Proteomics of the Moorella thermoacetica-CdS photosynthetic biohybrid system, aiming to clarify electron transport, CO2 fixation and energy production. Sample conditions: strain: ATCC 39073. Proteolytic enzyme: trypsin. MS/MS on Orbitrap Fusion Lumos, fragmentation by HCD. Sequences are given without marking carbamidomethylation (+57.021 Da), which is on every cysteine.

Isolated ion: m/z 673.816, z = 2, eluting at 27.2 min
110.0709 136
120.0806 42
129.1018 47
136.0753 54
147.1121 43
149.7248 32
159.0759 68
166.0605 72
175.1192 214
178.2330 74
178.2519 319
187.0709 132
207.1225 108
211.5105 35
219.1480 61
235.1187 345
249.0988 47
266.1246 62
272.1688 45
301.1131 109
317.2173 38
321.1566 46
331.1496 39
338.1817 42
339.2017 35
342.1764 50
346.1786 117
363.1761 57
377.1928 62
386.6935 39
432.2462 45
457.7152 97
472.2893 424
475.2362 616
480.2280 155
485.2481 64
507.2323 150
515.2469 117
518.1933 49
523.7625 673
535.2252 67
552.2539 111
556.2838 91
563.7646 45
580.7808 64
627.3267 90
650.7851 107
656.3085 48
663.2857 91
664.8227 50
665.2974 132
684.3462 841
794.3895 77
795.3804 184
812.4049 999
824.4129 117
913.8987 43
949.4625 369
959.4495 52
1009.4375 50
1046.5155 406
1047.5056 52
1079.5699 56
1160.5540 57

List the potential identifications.
GENPHQGAAFYR, probability 99%

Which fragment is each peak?
y(1) at 175.1192; y(2) at 338.1817; y(3) at 485.2481; y(4) at 556.2838; y(5) at 627.3267; y(6) at 684.3462; y(7) at 812.4049; y(8) at 949.4625; y(8)(2+) at 475.2362; y(9) at 1046.5155; y(9)(2+) at 523.7625; y(10) at 1160.5540; y(10)(2+) at 580.7808; b(2) at 187.0709; b(3) at 301.1131; b(5) at 535.2252; b(6) at 663.2857; b(10) at 1009.4375; y(2)-NH3 at 321.1566; y(7)-NH3 at 795.3804; y(9)-NH3(2+) at 515.2469; b(5)-NH3 at 518.1933; a(2) at 159.0759; a(5) at 507.2323; precursor-NH3(2+) at 665.2974; int. PH-CO at 207.1225; int. PH at 235.1187; int. HQ at 266.1246; int. PHQ at 363.1761; imm H at 110.0709; imm F at 120.0806; imm Y at 136.0753

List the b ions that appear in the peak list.
b2, b3, b5, b6 and b10.